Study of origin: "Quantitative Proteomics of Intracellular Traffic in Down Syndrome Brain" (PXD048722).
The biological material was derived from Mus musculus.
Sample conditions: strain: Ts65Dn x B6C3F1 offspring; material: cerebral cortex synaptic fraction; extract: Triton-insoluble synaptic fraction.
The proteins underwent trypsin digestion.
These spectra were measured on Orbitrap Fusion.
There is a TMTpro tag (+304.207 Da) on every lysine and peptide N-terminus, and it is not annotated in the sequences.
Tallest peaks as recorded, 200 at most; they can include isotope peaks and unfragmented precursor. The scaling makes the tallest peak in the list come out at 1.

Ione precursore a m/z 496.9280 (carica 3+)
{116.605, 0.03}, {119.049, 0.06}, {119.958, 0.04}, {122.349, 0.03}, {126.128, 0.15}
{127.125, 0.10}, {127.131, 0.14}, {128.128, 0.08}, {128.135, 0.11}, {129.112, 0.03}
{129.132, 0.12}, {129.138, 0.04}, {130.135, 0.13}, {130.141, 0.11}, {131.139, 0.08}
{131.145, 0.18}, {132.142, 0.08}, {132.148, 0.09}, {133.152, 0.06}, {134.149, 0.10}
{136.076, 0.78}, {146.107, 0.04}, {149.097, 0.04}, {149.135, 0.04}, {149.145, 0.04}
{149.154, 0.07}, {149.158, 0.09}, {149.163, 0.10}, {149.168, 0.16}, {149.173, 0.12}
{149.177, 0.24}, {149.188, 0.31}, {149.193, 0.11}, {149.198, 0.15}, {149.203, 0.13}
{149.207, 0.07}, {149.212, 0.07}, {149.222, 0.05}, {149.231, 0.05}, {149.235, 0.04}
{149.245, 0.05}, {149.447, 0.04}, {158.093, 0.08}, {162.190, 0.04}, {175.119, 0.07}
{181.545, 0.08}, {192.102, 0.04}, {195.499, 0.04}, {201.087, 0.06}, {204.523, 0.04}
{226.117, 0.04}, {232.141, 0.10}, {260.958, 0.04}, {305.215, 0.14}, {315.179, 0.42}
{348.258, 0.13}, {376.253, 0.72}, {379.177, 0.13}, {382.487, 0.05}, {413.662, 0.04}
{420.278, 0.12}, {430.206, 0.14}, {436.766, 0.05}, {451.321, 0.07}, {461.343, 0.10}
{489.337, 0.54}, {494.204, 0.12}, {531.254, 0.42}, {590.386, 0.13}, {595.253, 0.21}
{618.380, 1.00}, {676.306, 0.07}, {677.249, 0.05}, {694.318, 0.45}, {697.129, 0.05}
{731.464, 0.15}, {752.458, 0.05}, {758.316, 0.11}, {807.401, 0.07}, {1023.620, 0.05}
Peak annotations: 175.12 y1 +R, 232.14 y2 +G, 379.18 y3 +M(+15.99), 494.20 y4 +D, 595.25 y5 +T, 758.32 y6 +Y, 376.25 b1 +A, 489.34 b2 +I, 618.38 b3 +E, 731.46 b4 +I, 158.09 y1-17, 315.18 y3-64, 430.21 y4-64, 531.25 y5-64, 694.32 y6-64, 807.40 y7-64, 348.26 a1, 461.34 a2, 590.39 a3, 136.08 imm(Y), 305.22 tag ion, 126.13 reporter ion, 127.13 reporter ion, 127.13 reporter ion, 128.13 reporter ion, 128.14 reporter ion, 129.13 reporter ion, 129.14 reporter ion, 130.14 reporter ion, 130.14 reporter ion, 131.14 reporter ion, 131.15 reporter ion, 132.14 reporter ion, 132.15 reporter ion, 133.15 reporter ion, 134.15 reporter ion
Call: AIEIYTDM(+15.99)GR (confidence 99%)
Molecular formula: C58[13C]7H106N14[15N]2O21S; Precursor error: +0.5 ppm; Bond coverage: 9 of 9; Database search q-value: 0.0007; Protein: Alpha-soluble NSF attachment protein (Napa, Q9DB05); Species: Mus musculus; Measured neutral mass: 1487.762 Da